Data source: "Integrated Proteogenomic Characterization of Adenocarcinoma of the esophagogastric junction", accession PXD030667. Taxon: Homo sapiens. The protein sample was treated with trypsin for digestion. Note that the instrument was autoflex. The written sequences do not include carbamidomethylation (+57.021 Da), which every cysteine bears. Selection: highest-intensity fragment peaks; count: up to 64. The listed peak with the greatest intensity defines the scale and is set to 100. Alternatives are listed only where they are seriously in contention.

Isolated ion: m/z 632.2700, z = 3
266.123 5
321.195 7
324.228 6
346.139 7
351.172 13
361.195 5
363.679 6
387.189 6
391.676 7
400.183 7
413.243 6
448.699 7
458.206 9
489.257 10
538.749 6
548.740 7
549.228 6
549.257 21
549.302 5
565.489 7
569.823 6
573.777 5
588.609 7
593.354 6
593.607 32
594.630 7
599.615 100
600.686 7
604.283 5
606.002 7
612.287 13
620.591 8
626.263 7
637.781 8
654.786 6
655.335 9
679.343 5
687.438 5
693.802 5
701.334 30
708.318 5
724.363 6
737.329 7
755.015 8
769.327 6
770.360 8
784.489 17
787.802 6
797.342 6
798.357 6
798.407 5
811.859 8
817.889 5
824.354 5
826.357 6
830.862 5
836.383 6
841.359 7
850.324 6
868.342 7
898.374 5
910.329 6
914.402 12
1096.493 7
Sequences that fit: {"KQHEEFDLS(+79.97)PDQWR": "99%"}
Mods: phosphorylation on S9
Chemical formula: C80H116N23O29P
Monoisotopic mass: 1893.8047 Da
Intensity explained: 41%
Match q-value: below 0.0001
Source protein: Telomerase-binding protein EST1A (SMG6, Q86US8)
Protein's organism: Homo sapiens
Observed mass: 1893.788 Da
Order not fixed by the main ion series: K1-D7, W13-R14
Peak assignments: 266.123 [int QH], 351.172 [y5^2+], 361.195 [y2], 391.676 [b6-17^2+], 448.699 [b7-18^2+], 489.257 [y3], 599.615 [parent-98^3+], 604.283 [y4], 626.263 [parent-18^3+], 654.786 [b11-98^2+], 701.334 [y5], 770.360 [y6-98], 811.859 [b13-98^2+], 850.324 [y6-18], 868.342 [y6], 914.402 [b7], 1096.493 [b9-98]